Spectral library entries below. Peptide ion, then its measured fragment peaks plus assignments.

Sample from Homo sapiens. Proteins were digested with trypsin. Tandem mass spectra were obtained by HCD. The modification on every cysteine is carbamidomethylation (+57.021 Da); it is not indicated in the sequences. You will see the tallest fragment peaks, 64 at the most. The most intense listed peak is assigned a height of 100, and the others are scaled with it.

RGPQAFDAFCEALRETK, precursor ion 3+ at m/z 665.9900
1224.5984	5 y10
1153.5613	18 y9
1006.4943	56 y8
990.4760	35 b9
989.4733	6 y8-NH3
988.4822	8 y8-H2O
962.4809	15 a9
934.4305	7
925.4335	8 b16++
918.3905	7
911.4348	10 y16-H2O++
903.4297	5
878.4010	5
874.9136	14 b15++
860.9171	15
846.4661	35 y7
843.4075	70 b8
828.4490	8 y7-H2O
810.5168	5
810.3893	9 b14++
796.8333	11
772.3712	82 b7
748.8077	5
737.3804	6
717.4238	33 y6
715.2998	9
657.7874	5
657.3480	8 b6
646.3871	13 y5
638.3105	7
612.6014	20
577.2861	12 y9++
533.3027	11 y4
510.2768	31 b5
503.7510	14 y8++
482.2807	6 a5
439.2396	19 b4
422.2079	5 b8++
386.6882	6 b7++
334.1388	7 int(AFD)
263.1013	8 int(FD)
248.1599	14 y2
231.0966	7 int(ET)
201.1226	8
191.1173	7
185.1270	7 int(AL)
183.1486	6
175.1184	8
173.1282	6
169.1328	6
159.0912	5
155.1269	9
155.0810	5 int(GP)
147.1124	19 y1
137.1161	13
136.0754	46
133.0427	22 Imm-C(cam)
130.0860	15 y1-NH3
130.0648	5
129.1020	27 y1-H2O
120.0807	100 Imm-F
110.0713	10
102.0551	13 Imm-E
101.0710	6 Imm-Q
ID confidence: 0.99

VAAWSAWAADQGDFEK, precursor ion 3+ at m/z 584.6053
980.4290	28 y9
909.3907	52 y8
896.4212	11
838.3549	46 y7
723.3293	35 y6
706.3007	30 y6-NH3
669.8373	14
662.3173	65
653.3087	10
626.3226	19
614.2913	14
595.2668	45 y5
586.2969	19 b6
568.2849	14 b6-H2O
561.2838	12
556.2737	12
541.2734	21
540.7710	12
538.2440	12 y4
487.2278	12
469.2181	11
441.8790	16
423.2242	25 y3
400.2251	11
398.1799	13
382.2087	23
345.1521	12 int(AWS)
344.1425	11
315.1653	36
311.1711	14
262.1392	21
258.1257	17
251.1016	12
245.0743	10
244.0914	12 int(DQ)
242.1487	17 b3
223.1066	30
214.1540	15 a3
201.1225	14
199.1800	12
197.1280	17
187.1065	34
187.0873	25
185.1276	13
177.1015	17
175.1184	31
171.1126	39 b2
159.1119	61
159.0910	100 Imm-W
159.0763	11 int(SA)
157.1328	15
147.1124	38 y1
143.1176	35 a2
143.0811	13 int(AA)
141.0650	12 int(SA-H2O)
136.0755	33
132.0804	11
130.0861	22 y1-NH3
130.0649	51
129.1021	32 y1-H2O
120.0807	85 Imm-F
115.0864	11 int(AA-CO)
102.0550	13 Imm-E
101.0711	32 Imm-Q
ID confidence: 0.99

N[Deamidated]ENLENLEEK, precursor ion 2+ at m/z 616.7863
1118.5322	19
1117.5519	6 y9
1100.5226	6 y9-NH3
1064.5391	16
1047.5240	11
988.4989	65 y8
971.4711	17 y8-NH3
918.4656	9
884.4406	14
879.4588	20
874.4549	43 y7
842.5268	14
805.3711	18
804.4313	11
764.4357	13
761.3698	100 y6
743.3502	18
691.3476	28
690.3426	14
672.4095	24
671.3160	7
632.3277	54 y5
626.3627	17
608.2745	7 precursor-NH3++
575.3209	13
571.3588	6
560.3059	13
521.3118	7
518.2856	18 y4
472.2889	23
472.2083	11 b4
471.2208	6 int(NLEN)
445.2791	7
444.2127	7 a4
443.7427	9
412.7546	7
405.2001	20 y3
387.1900	23 y3-H2O
359.2414	7
359.1207	50 b3
357.1778	16 int(ENL)
341.1100	8 b3-H2O
339.1666	9 int(ENL-H2O)
327.7012	9
276.1564	23 y2
258.1453	16 y2-H2O
251.1509	11
245.0776	58 b2
244.0940	15 int(EN)
228.1351	19 int(NL)
226.0828	11 int(EN-H2O)
217.0826	72 a2
200.1399	19 int(NL-CO)
199.0718	33
187.0719	12
182.0453	14
175.1196	7
171.1132	15
159.0768	9
147.1135	16 y1
143.1185	17
130.0506	7
129.1027	14 y1-H2O
120.0817	7
ID confidence: 0.95

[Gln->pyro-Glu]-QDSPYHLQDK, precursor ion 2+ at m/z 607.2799
1085.4551	8
1067.4514	36 b9
952.4132	35 b8
900.4516	26 y7
890.5011	19
871.4030	10
870.3992	8
841.3828	25
830.9391	9
824.3582	37 b7
803.4019	40 y6
796.3570	8
791.4261	17
780.9113	8
754.3442	8
716.8951	9
711.2753	93 b6
692.3617	88
683.2789	56 a6
640.3426	100 y5
598.7730	38 precursor-NH3++
598.2786	34 precursor-H2O++
577.3362	17
546.2194	7
503.2847	83 y4
494.2476	57 y8++
468.2401	7
464.2508	8
450.7327	89 y7++
442.2143	10 y7-NH3++
411.1505	25 b4
398.1835	7 int(PYH)
390.2002	46 y3
383.1545	23 a4
373.1696	30 y3-NH3
372.1873	28 y3-H2O
365.1466	10
335.2055	8
320.6756	10 y5++
314.1702	8
299.0620	24
294.9507	9
262.1401	81 y2
251.1495	16 int(HL)
244.1301	10 y2-H2O
239.0956	39
233.1285	34
229.1182	19
227.0656	7 b2
226.1184	22
225.0444	31
221.0844	10
201.1232	8
199.1444	20
175.1193	8
171.1494	46
167.0558	10
157.0972	7
147.1130	58 y1
136.0757	8 Imm-Y
130.0867	41 y1-NH3
129.1026	64 y1-H2O
120.0808	8
110.0719	47 Imm-H
ID confidence: 0.99